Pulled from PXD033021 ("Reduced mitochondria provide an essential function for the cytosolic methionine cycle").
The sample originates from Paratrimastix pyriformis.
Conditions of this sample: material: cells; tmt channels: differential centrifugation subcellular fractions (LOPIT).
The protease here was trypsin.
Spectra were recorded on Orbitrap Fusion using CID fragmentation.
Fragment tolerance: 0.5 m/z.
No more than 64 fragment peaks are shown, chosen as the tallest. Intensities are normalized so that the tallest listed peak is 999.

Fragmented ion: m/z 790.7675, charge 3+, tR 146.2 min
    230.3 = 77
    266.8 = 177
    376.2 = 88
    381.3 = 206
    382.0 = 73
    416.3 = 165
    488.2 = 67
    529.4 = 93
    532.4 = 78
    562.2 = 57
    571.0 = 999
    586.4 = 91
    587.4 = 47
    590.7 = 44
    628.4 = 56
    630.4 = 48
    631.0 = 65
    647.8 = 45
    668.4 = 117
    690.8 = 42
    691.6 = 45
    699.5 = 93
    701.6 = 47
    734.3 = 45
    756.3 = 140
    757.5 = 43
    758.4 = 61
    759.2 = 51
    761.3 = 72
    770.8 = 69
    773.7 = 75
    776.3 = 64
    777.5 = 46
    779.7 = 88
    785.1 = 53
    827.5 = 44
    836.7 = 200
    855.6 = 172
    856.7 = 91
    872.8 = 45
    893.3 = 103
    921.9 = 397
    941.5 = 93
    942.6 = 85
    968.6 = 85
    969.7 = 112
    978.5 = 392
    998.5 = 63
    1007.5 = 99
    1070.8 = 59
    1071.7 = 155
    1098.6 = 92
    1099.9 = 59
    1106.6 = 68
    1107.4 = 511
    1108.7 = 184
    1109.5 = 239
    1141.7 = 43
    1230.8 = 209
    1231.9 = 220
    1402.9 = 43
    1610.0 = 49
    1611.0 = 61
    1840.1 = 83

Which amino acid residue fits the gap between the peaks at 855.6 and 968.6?
The spacing of 113.0 matches leucine or isoleucine (L/I), whose residue mass is 113.1.

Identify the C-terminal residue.
Lysine, i.e. K.

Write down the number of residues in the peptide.
16 residues.

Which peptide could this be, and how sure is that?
{"(+229.16)-WLGLGVIFDTYDNDRK(+229.16)": "near certain"}

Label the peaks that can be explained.
376.2 -> y1, 532.4 -> y2, 266.8 -> y2 2+, 381.3 -> y4 2+, 571.0 -> y7 2+, 628.4 -> y8 2+, 1402.9 -> y9, 758.4 -> y10 2+, 836.7 -> y12 2+, 893.3 -> y13 2+, 921.9 -> y14 2+, 978.5 -> y15 2+, 416.3 -> b1, 529.4 -> b2, 586.4 -> b3, 699.5 -> b4, 855.6 -> b6, 968.6 -> b7, 1230.8 -> b9, 1610.0 -> b12, 630.4 -> y3-NH3, 785.1 -> prec-H2O 3+, 587.4 -> b3 M+1, 856.7 -> b6 M+1, 1611.0 -> b12 M+1

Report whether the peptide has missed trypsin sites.
1, after R15.

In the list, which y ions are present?
y1, y2, y4, y7, y8, y9, y10, y12, y13, y14 and y15.